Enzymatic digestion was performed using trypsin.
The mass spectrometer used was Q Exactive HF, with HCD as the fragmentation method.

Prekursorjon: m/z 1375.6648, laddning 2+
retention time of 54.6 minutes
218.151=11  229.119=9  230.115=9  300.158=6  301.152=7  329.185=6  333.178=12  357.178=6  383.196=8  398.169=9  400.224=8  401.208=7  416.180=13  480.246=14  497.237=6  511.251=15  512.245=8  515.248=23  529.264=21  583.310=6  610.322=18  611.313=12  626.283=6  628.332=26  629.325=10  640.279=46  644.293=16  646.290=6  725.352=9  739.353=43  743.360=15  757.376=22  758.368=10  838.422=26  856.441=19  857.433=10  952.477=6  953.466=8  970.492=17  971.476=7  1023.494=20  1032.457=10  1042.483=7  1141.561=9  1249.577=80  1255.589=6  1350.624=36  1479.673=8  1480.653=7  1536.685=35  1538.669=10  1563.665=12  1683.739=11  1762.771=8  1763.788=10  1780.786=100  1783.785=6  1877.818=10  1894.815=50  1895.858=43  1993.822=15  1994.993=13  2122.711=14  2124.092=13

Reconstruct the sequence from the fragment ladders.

Charge 2+ and m/z 1375.6648 put the neutral mass of the precursor at 2749.315 Da.

Take water plus a proton (19.018) as the start and read the y series from the C-terminus:
y2 218.151: +199.133 = perhaps A + K (order unknown)
y3 333.178: +115.027 = D
y4 480.246: +147.068 = F
y5 640.279: +160.033 = C(+57.02)
y6 739.353: +99.074 = V
y7 838.422: +99.069 = V
y9 1023.494: +185.072 = perhaps A + N, or G + Q (order unknown)
y11 1249.577: +226.083 = perhaps E + P (order unknown)
y12 1350.624: +101.047 = T
y13 1479.673: +129.049 = E
y14 1536.685: +57.012 = G
y15 1683.739: +147.054 = F
y16 1780.786: +97.047 = P
From: last y ion; to: whole peptide (MH+); difference: 969.54 = an unassigned stretch

b series read N-terminus first; origin at a proton (1.007):
b2 229.119: +228.112 = perhaps D + L/I, or E + V, or M + P (order unknown)
b3 300.158: +71.039 = A
b4 401.208: +101.050 = T
b5 529.264: +128.056 = Q
b6 628.332: +99.068 = V
b7 757.376: +129.044 = E
b8 856.441: +99.065 = V
b9 970.492: +114.051 = N

The steps fix <228.112>ATQVEVNPFGET<226.083><185.072>VVC(+57.02)FD<199.133>, where a mass stands for residues that they leave open.

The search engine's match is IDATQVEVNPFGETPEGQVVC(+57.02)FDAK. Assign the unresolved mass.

228.112 Da is ID, whose residues add up to 228.111.
226.083 Da is PE, whose residues add up to 226.095.
185.072 Da is GQ, whose residues add up to 185.080.
199.133 Da is AK, whose residues add up to 199.132.
The whole peptide comes to 2749.291 Da, against 2749.315 measured.

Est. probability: 0.99
Peak annotations:
y2: 218.151
y3: 333.178
y4: 480.246
y5: 640.279
y6: 739.353
y7: 838.422
y9: 1023.494
y11: 1249.577
y12: 1350.624
y13: 1479.673
y14: 1536.685
y15: 1683.739
y16: 1780.786
b2: 229.119
b3: 300.158
b4: 401.208
b5: 529.264
b6: 628.332
b7: 757.376
b8: 856.441
b9: 970.492
y16-NH3: 1763.788
y17-NH3: 1877.818
b4-H2O: 383.196
b5-H2O: 511.251
b5-NH3: 512.245
b6-H2O: 610.322
b6-NH3: 611.313
b9-H2O: 952.477
b9-NH3: 953.466
b18-NH3: 1895.858
TQ internal: 230.115
ATQ internal: 301.152
TQV internal: 329.185
QVE internal: 357.178
DATQ internal: 416.180